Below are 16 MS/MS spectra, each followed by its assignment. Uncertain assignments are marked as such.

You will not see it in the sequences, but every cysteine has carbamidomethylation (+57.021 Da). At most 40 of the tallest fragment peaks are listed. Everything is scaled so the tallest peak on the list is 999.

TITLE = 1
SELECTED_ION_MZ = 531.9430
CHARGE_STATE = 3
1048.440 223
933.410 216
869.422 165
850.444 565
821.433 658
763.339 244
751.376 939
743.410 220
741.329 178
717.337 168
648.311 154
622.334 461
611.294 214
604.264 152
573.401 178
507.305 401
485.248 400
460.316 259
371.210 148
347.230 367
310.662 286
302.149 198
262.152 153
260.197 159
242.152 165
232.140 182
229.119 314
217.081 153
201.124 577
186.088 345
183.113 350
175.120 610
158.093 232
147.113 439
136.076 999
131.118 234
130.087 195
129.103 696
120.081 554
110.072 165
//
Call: VRN[Deamidated]NYDEEIISLK
ID confidence: 0.55
Close rivals: VRNN[Deamidated]YDEEIISLK (0.40)
Ions assigned (best match): {"147.113": "y1", "260.197": "y2", "347.230": "y3", "460.316": "y4", "573.401": "y5", "485.248": "b4", "648.311": "b5", "763.339": "b6", "129.103": "y1-H2O", "130.087": "y1-NH3", "120.081": "b2-NH3^2", "136.076": "imm(Y)"}

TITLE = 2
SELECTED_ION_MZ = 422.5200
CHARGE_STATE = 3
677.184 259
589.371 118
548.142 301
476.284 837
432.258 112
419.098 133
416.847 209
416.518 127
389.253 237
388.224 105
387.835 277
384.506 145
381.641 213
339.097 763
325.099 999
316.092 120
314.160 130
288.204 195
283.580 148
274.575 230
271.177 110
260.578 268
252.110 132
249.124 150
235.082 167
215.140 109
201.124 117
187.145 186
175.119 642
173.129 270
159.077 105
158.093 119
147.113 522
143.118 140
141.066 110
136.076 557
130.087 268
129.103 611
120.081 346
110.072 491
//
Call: NHEEEISTLR with a calcium ion in place of two protons (+37.947 Da) (unlocalised)
ID confidence: 0.90
Close rivals: none in contention
Ions assigned: {"175.119": "y1", "288.204": "y2", "389.253": "y3", "476.284": "y4", "589.371": "y5", "384.506": "y9^3", "252.110": "b2", "419.098": "b3", "548.142": "b4", "274.575": "b4^2", "677.184": "b5", "339.097": "b5^2", "158.093": "y1-NH3", "271.177": "y2-NH3", "235.082": "b2-NH3", "416.518": "precursor-H2O^3", "416.847": "precursor-NH3^3", "173.129": "int(IS-CO)", "187.145": "int(TL-CO)", "201.124": "int(IS)", "215.140": "int(TL)", "110.072": "imm(H)"}

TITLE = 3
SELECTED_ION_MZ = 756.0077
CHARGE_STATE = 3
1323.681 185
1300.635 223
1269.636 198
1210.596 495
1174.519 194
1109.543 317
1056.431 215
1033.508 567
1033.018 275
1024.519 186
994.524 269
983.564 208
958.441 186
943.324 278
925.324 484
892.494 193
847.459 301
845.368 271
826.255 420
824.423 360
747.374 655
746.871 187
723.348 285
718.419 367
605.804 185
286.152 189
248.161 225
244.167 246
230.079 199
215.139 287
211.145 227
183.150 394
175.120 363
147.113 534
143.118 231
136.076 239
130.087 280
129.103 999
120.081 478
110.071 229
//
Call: RES[Phospho]CGSSVLTDFEGKDVATK
ID confidence: 0.60
Close rivals: RESCGS[Phospho]SVLTDFEGKDVATK (0.25)
Ions assigned (best match): {"147.113": "y1", "248.161": "y2", "718.419": "y7", "847.459": "y8", "994.524": "y9", "1109.543": "y10", "1210.596": "y11", "605.804": "y11^2", "1323.681": "y12", "286.152": "b2", "943.324": "b8", "1056.431": "b9", "129.103": "y1-H2O", "130.087": "y1-NH3", "826.255": "b7-H2O", "845.368": "b8-H3PO4", "925.324": "b8-H2O", "958.441": "b9-H3PO4", "1174.519": "b11-H3PO4", "723.348": "precursor-H3PO4^3", "215.139": "int(LT)", "120.081": "imm(F)"}

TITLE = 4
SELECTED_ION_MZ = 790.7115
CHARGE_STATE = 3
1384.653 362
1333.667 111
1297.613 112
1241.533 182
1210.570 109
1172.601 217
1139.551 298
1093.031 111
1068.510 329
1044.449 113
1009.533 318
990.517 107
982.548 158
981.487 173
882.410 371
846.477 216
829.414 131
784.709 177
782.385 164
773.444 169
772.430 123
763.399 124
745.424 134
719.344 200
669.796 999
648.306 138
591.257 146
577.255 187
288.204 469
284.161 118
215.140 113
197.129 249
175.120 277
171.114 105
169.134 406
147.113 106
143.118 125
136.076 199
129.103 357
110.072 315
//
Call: QGP[Oxidation]GPSRDYSHYYTTIQDLR
ID confidence: 0.35
Close rivals: none in contention
Ions assigned: {"175.120": "y1", "288.204": "y2", "745.424": "y6", "846.477": "y7", "1009.533": "y8", "1172.601": "y9", "1093.031": "y18^2", "1044.449": "b10-NH3", "591.257": "b11-NH3^2", "784.709": "precursor-H2O^3", "110.072": "imm(H)", "136.076": "imm(Y)"}

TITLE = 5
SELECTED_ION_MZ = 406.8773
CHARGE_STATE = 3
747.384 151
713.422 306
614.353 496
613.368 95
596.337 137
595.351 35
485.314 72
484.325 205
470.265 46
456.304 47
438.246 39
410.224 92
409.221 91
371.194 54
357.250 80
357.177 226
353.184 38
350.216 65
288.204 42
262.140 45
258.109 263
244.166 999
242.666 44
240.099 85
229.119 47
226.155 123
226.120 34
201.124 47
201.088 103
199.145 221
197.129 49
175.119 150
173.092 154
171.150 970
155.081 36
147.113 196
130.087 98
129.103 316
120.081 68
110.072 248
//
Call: IDDKGM[Dioxidation]APALR
ID confidence: 0.35
Close rivals: none in contention
Ions assigned: {"175.119": "y1", "288.204": "y2", "747.384": "y7", "438.246": "y8^2", "229.119": "b2", "201.124": "a2"}

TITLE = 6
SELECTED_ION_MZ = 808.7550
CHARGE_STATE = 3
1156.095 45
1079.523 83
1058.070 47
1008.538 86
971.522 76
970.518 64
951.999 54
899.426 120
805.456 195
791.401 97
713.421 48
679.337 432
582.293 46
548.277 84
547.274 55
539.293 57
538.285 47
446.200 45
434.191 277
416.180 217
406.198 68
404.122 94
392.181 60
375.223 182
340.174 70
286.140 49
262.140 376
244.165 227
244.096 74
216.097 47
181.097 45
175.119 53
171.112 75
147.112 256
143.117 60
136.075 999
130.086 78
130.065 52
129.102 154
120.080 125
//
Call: IGDYVQQ[Deamidated]HGGVSLVEQLLQDPK
ID confidence: 0.30
Close rivals: IGDYVQ[Deamidated]QHGGVSLVEQLLQDPK (0.25); IGDYVQQHGGVSLVEQLLQDPK isolated at M+1 (0.20)
Ions assigned (best match): {"147.112": "y1", "244.165": "y2", "713.421": "y6", "970.518": "y8", "1156.095": "y21^2", "171.112": "b2", "286.140": "b3", "548.277": "b5", "129.102": "y1-H2O", "130.086": "y1-NH3", "143.117": "a2", "136.075": "imm(Y)", "971.522": "y8 13C"}

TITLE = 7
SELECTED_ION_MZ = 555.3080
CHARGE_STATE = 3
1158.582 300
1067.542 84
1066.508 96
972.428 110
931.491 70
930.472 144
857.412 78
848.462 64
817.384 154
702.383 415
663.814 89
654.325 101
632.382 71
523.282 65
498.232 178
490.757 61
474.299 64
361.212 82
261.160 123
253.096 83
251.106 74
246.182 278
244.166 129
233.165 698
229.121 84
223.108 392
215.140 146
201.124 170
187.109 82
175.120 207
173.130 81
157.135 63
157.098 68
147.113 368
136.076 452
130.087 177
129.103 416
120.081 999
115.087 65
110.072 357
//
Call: FIPREN[Deamidated]GVYLIDVK
ID confidence: 0.40
Close rivals: none in contention
Ions assigned: {"147.113": "y1", "246.182": "y2", "361.212": "y3", "474.299": "y4", "702.383": "y12^2", "261.160": "b2", "129.103": "y1-H2O", "130.087": "y1-NH3", "233.165": "a2", "157.098": "int(GV)", "201.124": "int(ID-CO)", "229.121": "int(ID)", "498.232": "int(PREN[Deamidated])", "654.325": "int(PREN[Deamidated]GV)", "120.081": "imm(F)", "136.076": "imm(Y)"}

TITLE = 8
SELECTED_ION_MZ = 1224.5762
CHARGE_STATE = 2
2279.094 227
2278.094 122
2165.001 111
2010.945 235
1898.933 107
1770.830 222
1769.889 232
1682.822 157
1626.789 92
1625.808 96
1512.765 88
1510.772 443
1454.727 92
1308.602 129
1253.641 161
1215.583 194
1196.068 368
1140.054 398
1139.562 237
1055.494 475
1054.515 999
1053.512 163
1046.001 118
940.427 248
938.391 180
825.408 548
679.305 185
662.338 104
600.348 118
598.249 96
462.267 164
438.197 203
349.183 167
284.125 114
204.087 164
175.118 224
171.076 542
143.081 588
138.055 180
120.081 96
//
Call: GP[Oxidation]P[Oxidation]GPP[Oxidation]GASGDGSLLSLDYAELSSR
ID confidence: 0.75
Close rivals: none in contention
Ions assigned: {"175.118": "y1", "349.183": "y3", "462.267": "y4", "662.338": "y6", "825.408": "y7", "940.427": "y8", "1053.512": "y9", "1253.641": "y11", "1510.772": "y14", "1625.808": "y15", "1682.822": "y16", "1769.889": "y17", "2010.945": "y20", "1054.515": "y21^2", "2165.001": "y22", "2278.094": "y23", "1139.562": "y23^2", "1196.068": "y24^2", "171.076": "b2", "284.125": "b3", "438.197": "b5", "679.305": "b8", "938.391": "b11", "1308.602": "b15", "1046.001": "y21-NH3^2", "143.081": "a2", "1215.583": "precursor-H2O^2", "1140.054": "y23^2 13C", "2279.094": "y23 13C"}

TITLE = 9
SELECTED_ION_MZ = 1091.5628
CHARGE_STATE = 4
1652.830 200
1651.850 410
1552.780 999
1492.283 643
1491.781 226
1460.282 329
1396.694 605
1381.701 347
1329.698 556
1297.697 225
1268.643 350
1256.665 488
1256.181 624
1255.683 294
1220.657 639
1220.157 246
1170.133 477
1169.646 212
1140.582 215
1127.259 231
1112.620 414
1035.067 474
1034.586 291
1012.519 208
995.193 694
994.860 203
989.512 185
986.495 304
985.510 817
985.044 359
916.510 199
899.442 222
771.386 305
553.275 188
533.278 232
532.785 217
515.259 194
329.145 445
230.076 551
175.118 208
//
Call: N[Deamidated]NVVSVNKEPVAEPDIM[Oxidation]ATNGVVHVITNVLQPPANRPQER
ID confidence: 0.55
Close rivals: NN[Deamidated]VVSVNKEPVAEPDIM[Oxidation]ATNGVVHVITNVLQPPANRPQER (0.30)
Ions assigned (best match): {"175.118": "y1", "532.785": "y9^2", "916.510": "y16^2", "985.044": "y17^2", "1034.586": "y18^2", "1112.620": "y20^2", "1169.646": "y21^2", "1220.157": "y22^2", "1255.683": "y23^2", "1491.781": "y27^2", "994.860": "y27^3", "230.076": "b2", "329.145": "b3", "985.510": "b9", "1381.701": "b13", "995.193": "y27^3 13C", "1220.657": "y22^2 13C", "1256.181": "y23^2 13C", "1492.283": "y27^2 13C"}

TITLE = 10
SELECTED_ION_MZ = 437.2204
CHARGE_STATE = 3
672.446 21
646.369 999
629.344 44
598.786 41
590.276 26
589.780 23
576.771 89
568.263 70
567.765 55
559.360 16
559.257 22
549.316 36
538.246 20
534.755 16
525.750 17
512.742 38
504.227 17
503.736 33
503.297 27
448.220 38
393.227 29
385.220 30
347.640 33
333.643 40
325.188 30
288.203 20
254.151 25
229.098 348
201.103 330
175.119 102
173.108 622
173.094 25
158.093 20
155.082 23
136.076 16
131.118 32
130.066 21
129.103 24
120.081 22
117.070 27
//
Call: IQEVGEITNLR with a calcium ion in place of two protons (+37.947 Da) (unlocalised)
ID confidence: 0.40
Close rivals: none in contention
Ions assigned: {"175.119": "y1", "288.203": "y2", "503.297": "y4", "534.755": "y9^2", "598.786": "y10^2", "158.093": "y1-NH3", "385.220": "y3-NH3", "525.750": "y9-H2O^2", "589.780": "y10-H2O^2", "590.276": "y10-NH3^2"}

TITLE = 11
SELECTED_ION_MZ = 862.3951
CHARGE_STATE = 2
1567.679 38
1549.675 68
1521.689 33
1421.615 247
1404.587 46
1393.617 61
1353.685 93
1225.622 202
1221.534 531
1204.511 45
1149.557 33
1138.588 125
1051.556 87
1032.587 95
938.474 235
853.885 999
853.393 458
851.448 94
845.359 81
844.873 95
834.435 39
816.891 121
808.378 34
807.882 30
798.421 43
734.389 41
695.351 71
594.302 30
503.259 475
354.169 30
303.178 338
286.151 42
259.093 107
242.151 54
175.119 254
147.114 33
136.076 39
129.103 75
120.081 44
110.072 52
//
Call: unassigned

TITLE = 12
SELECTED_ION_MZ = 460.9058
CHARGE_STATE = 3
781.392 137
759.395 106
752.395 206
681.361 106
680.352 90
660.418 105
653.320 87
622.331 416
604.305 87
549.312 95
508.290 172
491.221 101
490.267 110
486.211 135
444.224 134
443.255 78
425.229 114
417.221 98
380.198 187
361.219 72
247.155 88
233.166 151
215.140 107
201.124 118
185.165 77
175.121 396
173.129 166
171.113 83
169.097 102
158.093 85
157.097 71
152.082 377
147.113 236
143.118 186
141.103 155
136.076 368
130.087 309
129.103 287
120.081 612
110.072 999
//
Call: [Acetyl]-HLDTLHNFVSR
ID confidence: 0.80
Close rivals: none in contention
Ions assigned: {"175.121": "y1", "361.219": "y3", "508.290": "y4", "759.395": "y6", "622.331": "b5", "380.198": "b6^2", "158.093": "y1-NH3", "491.221": "b4-H2O", "604.305": "b5-H2O", "152.082": "a1", "215.140": "int(TL)", "443.255": "int(LDTL)", "110.072": "imm(H)", "120.081": "imm(F)"}

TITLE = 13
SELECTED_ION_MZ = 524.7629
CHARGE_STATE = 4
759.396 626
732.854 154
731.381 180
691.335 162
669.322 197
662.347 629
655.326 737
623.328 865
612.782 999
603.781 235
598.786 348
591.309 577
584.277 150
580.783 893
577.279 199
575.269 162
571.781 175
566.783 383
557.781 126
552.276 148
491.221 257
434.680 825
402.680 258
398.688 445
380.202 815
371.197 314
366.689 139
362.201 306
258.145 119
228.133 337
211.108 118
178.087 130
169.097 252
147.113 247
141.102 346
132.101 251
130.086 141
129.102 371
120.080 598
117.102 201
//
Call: VQLNLM[Oxidation]DLVSGIPATQSQK and a calcium ion in place of two protons (+37.947 Da), position not fixed by the fragments
ID confidence: 0.40
Close rivals: none in contention
Ions assigned: {"147.113": "y1", "362.201": "y3", "591.309": "y5", "662.347": "y6", "759.396": "y7", "380.202": "y7^2", "691.335": "y13^2", "228.133": "b2", "129.102": "y1-H2O", "130.086": "y1-NH3", "258.145": "y2-NH3", "371.197": "y7-H2O^2", "211.108": "b2-NH3"}

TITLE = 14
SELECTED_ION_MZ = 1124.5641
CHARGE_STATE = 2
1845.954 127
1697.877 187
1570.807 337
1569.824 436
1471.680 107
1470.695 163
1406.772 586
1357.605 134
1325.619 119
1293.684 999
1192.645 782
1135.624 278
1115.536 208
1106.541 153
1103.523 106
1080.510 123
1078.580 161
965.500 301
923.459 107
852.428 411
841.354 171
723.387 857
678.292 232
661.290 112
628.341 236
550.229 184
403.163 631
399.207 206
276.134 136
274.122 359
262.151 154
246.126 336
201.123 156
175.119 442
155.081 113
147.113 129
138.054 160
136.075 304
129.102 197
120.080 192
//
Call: CLEFQYLTGGLIEPQVHSR isolated at M+1
ID confidence: 0.99
Close rivals: none in contention
Ions assigned: {"175.119": "y1", "262.151": "y2", "399.207": "y3", "723.387": "y6", "852.428": "y7", "965.500": "y8", "1078.580": "y9", "1135.624": "y10", "1192.645": "y11", "1293.684": "y12", "1406.772": "y13", "1569.824": "y14", "1697.877": "y15", "274.122": "b2", "403.163": "b3", "550.229": "b4", "678.292": "b5", "841.354": "b6", "246.126": "a2", "1115.536": "precursor-NH3^2", "276.134": "int(FQ)", "120.080": "imm(F)", "136.075": "imm(Y)"}

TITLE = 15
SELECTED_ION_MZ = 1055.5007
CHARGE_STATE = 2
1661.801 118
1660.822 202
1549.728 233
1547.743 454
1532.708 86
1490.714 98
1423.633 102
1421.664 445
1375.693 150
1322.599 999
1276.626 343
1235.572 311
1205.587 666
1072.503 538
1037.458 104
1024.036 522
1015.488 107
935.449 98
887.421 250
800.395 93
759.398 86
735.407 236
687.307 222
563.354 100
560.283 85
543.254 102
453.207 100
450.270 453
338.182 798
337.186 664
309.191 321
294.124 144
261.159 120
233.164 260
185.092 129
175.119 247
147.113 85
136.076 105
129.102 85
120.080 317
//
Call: FLGNQQVSYGQSLSFDYR isolated at M+1
ID confidence: 0.55
Close rivals: FLGN[Deamidated]QQVSYGQSLSFDYR (0.20); FLGNQ[Deamidated]QVSYGQSLSFDYR (0.10)
Ions assigned (best match): {"175.119": "y1", "338.182": "y2", "453.207": "y3", "687.307": "y5", "800.395": "y6", "887.421": "y7", "1015.488": "y8", "1072.503": "y9", "1235.572": "y10", "1322.599": "y11", "1421.664": "y12", "1549.728": "y13", "261.159": "b2", "560.283": "b5", "1532.708": "y13-NH3", "543.254": "b5-NH3", "233.164": "a2", "120.080": "imm(F)", "136.076": "imm(Y)"}

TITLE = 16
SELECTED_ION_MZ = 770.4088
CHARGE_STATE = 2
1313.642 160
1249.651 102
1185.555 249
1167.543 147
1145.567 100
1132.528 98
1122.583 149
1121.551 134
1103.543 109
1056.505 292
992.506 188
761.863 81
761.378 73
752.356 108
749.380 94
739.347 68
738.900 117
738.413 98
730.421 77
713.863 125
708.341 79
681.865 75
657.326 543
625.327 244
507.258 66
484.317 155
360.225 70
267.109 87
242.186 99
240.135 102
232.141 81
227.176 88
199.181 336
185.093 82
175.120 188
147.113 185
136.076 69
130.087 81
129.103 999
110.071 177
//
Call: LLKEYQELM[Dioxidation]NVK
ID confidence: 0.85
Close rivals: none in contention
Ions assigned: {"147.113": "y1", "360.225": "y3", "1056.505": "y8", "1185.555": "y9", "1313.642": "y10", "657.326": "y10^2", "713.863": "y11^2", "227.176": "b2", "484.317": "b4", "129.103": "y1-H2O", "130.087": "y1-NH3", "1167.543": "y9-H2O", "199.181": "a2", "136.076": "imm(Y)"}

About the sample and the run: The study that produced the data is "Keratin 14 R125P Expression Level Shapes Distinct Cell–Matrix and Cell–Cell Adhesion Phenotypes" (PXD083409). Biological source: Homo sapiens. Cells grown 72 h, crosslinked with DTBP, lysed in RIPA, cell bodies washed off, adhesion complexes scraped, acetone-precipitated, in-gel trypsin digested; nanoLC-MS/MS (UltiMate 3000, Q Exactive HF, 60 min gradient), Mascot/Scaffold spectral counting. Digestion enzyme: trypsin. Spectra were acquired on Q Exactive HF.